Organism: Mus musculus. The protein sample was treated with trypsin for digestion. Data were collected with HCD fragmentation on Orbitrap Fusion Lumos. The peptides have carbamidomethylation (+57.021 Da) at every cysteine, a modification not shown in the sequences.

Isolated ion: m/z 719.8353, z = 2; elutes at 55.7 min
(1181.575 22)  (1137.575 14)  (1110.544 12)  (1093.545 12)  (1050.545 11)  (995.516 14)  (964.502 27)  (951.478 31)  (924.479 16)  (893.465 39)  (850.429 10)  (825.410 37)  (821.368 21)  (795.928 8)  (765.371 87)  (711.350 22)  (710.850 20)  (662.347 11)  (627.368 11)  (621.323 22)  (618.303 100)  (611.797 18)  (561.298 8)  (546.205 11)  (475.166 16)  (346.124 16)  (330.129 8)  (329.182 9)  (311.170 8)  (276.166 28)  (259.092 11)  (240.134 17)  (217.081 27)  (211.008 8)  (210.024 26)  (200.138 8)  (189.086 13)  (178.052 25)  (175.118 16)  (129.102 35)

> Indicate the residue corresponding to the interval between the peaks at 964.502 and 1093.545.
With a residue mass of 129.043, glutamate (E) matches the gap of 129.043.

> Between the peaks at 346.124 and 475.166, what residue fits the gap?
The spacing comes out at 129.042. That corresponds to glutamate (E), residue mass 129.043.

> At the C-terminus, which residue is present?
It is arginine (R).

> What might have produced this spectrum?
SEEEAKFPTMNR (confidence 99%)

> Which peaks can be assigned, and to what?
* 618.303 = y5
* 765.371 = y6
* 893.465 = y7
* 217.081 = b2
* 964.502 = y8
* 821.368 = b7
* 611.797 = y10^2+
* 175.118 = y1
* 346.124 = b3
* 475.166 = b4
* 189.086 = a2
* 1093.545 = y9
* 259.092 = internal-EE
* 546.205 = b5
* 329.182 = internal-EAK
* 330.129 = internal-EEA
* 311.170 = internal-EAK-H2O
* 200.138 = internal-AK

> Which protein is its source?
Protein kinase C delta type (Prkcd, P28867), residues 133 to 144.

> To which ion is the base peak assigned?
It is y5 at m/z 618.303: the last 5 residues (PTMNR), charge 1+.